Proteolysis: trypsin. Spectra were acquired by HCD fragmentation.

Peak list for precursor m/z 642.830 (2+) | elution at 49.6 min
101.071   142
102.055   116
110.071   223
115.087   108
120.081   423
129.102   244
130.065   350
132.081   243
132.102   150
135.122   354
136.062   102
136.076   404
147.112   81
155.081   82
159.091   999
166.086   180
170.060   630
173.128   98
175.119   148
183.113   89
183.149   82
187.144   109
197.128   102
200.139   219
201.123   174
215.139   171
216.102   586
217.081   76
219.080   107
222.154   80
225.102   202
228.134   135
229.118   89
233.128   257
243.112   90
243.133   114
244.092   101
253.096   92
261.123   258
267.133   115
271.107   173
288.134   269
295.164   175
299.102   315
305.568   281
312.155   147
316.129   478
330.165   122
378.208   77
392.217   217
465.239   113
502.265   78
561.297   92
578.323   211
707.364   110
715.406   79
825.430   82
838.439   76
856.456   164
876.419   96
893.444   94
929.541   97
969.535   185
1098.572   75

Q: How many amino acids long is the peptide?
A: 10 residues long.

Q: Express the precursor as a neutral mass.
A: From (m/z − 1.00728) × 2 we get 1283.645 Da.

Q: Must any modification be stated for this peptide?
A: Yes. Modification list: a heavy SILAC label on K5.

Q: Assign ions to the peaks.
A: y1 = 132.102 | y2 = 295.164 | y3 = 392.217 | y7 = 856.456 | y8 = 969.535 | y9 = 1098.572 | b2 = 316.129 | b7 = 893.444 | y4-H2O = 502.265 | y7-H2O = 838.439 | b7-NH3 = 876.419 | a2 = 288.134 | ELS-H2O internal = 312.155 | ELS internal = 330.165 | K(+6)DQ internal = 378.208 | SK(+6)DQ internal = 465.239 | Q immonium = 101.071 | E immonium = 102.055 | Y immonium = 136.076 | W immonium = 159.091

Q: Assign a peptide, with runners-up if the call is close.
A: WELSK(+6)DQPYL
Conf.: 0.99
Next best: none found

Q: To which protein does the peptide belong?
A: NADH dehydrogenase [ubiquinone] 1 alpha subcomplex subunit 7 (Ndufa7, Q9Z1P6), residues 104 to 113.

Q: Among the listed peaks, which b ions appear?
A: b2 and b7.

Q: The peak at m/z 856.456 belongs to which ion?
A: m/z 856.456 is y7: the last 7 residues (SKDQPYL), charge 1+.